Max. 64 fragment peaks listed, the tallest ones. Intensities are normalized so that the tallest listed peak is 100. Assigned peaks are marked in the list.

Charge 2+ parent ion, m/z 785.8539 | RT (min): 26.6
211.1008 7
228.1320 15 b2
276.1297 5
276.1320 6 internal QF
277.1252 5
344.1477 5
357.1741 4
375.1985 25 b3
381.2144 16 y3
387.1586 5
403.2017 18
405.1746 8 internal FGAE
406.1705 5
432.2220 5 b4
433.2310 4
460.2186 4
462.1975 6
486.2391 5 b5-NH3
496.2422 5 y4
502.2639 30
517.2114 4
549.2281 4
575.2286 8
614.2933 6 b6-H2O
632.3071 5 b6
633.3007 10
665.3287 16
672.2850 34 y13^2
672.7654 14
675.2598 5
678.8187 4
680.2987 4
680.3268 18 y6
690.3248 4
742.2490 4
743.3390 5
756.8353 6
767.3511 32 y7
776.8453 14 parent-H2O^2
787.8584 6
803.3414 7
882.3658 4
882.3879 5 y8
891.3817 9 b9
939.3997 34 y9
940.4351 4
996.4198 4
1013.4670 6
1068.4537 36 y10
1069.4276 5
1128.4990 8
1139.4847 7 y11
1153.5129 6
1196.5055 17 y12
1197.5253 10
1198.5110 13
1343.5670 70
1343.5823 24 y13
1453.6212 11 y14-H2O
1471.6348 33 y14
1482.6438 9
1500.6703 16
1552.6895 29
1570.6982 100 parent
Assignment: VQFGAEGDSPSDFSK - almost certain, 99%
Modified residues: none; Share of listed intensity explained: 55%; Precursor neutral mass: 1569.693 Da

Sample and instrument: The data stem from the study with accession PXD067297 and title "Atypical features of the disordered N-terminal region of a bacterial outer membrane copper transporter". Taxonomy: Caulobacter vibrioides NA1000. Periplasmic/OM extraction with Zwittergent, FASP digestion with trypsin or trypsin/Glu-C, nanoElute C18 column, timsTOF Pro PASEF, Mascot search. Experimental condition: strain: NA1000; medium: PYE. The proteins had been digested by trypsin. The measurements were made on timsTOF Pro.